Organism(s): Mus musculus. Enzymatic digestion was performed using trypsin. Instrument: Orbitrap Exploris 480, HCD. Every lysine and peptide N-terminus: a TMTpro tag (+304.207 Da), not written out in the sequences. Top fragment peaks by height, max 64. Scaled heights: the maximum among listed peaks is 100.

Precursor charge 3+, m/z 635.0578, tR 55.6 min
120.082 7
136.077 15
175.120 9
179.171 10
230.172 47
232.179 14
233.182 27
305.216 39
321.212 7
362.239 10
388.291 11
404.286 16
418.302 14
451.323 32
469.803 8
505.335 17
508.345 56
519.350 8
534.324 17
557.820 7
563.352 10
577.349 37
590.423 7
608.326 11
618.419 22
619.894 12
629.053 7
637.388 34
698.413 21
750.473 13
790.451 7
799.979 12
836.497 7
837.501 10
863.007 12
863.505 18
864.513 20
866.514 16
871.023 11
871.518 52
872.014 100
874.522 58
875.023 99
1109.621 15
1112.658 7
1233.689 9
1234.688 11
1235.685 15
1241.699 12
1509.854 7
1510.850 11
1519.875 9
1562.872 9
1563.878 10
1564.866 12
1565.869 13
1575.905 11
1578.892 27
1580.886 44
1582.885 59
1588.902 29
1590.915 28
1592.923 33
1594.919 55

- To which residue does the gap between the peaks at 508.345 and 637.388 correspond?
  The distance between the peaks is 129.043, which fits the residue mass of glutamate (E), 129.043.

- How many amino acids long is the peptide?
  10 residues.

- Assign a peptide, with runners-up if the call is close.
  1) GKGSTNLEGK (confident)

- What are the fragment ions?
  451.323 → y1
508.345 → y2
637.388 → y3
750.473 → y4
864.513 → y5
1109.621 → y8
362.239 → b1
469.803 → b4^2+
577.349 → b6^2+
698.413 → b8^2+
629.053 → p-H2O^3+
305.216 → intact tag

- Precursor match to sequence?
  Theoretical m/z 635.0525; mass error +8.4 ppm.

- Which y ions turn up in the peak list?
  y1, y2, y3, y4, y5 and y8.

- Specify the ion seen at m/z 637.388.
  The peak at m/z 637.388 is the ion y3, which here means the last 3 residues (EGK), charge 1+.